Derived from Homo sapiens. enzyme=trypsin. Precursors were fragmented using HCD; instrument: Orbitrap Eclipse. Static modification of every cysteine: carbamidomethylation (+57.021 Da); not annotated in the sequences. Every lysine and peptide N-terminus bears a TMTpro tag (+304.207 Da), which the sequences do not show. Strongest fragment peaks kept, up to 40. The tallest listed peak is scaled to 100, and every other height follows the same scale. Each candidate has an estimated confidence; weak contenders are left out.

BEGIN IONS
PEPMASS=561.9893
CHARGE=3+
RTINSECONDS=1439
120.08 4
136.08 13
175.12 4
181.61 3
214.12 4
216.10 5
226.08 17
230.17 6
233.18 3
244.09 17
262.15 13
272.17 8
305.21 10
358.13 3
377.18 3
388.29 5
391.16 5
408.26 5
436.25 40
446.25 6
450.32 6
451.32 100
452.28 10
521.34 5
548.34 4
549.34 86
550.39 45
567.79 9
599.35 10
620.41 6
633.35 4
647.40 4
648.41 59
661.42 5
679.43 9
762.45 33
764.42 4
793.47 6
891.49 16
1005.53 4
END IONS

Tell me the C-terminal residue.
Lysine (K)

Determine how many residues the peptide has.
It has 9 residues.

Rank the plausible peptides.
MLVNENEVK [99%]

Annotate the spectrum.
y(1) (451.32) | b(2) (549.34) | b(3) (648.41) | y(2) (550.39) | b(1) (436.25) | b(4) (762.45) | NE internal (244.09) | NE-H2O internal (226.08) | b(5) (891.49) | intact tag (305.21) | y(3) (679.43) | y(4) (793.47) | a(3) (620.41) | a(2) (521.34) | NE-CO internal (216.10) | a(1) (408.26) | y(3)-H2O (661.42) | VN internal (214.12) | b(6) (1005.53) | NEN internal (358.13)

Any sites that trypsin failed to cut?
None.

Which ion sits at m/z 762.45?
The peak at m/z 762.45 comes from b(4), that is, the first 4 residues (MLVN), charge 1+.

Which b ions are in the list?
b1, b2, b3, b4, b5 and b6.